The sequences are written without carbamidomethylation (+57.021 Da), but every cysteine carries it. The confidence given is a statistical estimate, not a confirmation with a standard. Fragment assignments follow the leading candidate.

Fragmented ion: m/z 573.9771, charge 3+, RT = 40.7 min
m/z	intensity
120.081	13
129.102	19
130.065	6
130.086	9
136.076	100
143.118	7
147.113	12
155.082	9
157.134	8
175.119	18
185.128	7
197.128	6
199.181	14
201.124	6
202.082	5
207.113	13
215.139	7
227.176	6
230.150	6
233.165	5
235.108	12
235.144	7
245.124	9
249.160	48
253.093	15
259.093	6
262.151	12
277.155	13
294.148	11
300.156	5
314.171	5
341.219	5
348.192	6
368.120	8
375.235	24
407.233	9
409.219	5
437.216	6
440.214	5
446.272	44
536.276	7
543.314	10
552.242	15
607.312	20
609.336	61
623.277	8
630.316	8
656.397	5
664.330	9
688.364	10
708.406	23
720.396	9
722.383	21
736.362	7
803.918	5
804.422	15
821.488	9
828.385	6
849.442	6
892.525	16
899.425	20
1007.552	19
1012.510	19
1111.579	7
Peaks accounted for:
y1: 175.12
y2: 262.15
y3: 375.24
y4: 446.27
y5: 609.34
y6: 708.41
y7: 821.49
y8: 892.53
y9: 1007.55
y13²⁺: 722.38
y14²⁺: 803.92
b2: 277.16
b3: 348.19
b7: 828.39
b8: 899.43
b9: 1012.51
b10: 1111.58
y2-NH3: 245.12
a2: 249.16
AL-CO internal: 157.13
AL internal: 185.13
IS internal: 201.12
YA-CO internal: 207.11
YA internal: 235.11
DH internal: 253.09
ALD internal: 300.16
DHD internal: 368.12
ALDH internal: 437.22
imm. Y: 136.08
Leading candidate: LYALDHDALVYAISR
P(correct): 99%
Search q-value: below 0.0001 | Protein's organism: Aliivibrio salmonicida | Order not shown by the fragments: L4-H6
Looks chimeric with: IINSDSIEEIAEIM(+15.99)K/3 at m/z 574.29, with y1 147.11, b2 227.18, y2 294.15, b3 341.22, y3 407.23, y4 536.28, y5 607.31, y6 720.40, y7 849.44

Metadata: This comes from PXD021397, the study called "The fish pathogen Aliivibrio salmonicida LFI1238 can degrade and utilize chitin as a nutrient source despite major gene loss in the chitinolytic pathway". Material from Aliivibrio salmonicida LFI1238 was analysed. Sample conditions: strain: LFI1238; medium: minimal medium with 1% beta-chitin as sole carbon source; time: mid-exponential phase. Peptides were produced with trypsin as the protease. The spectra come from Q Exactive, and fragmentation was by HCD.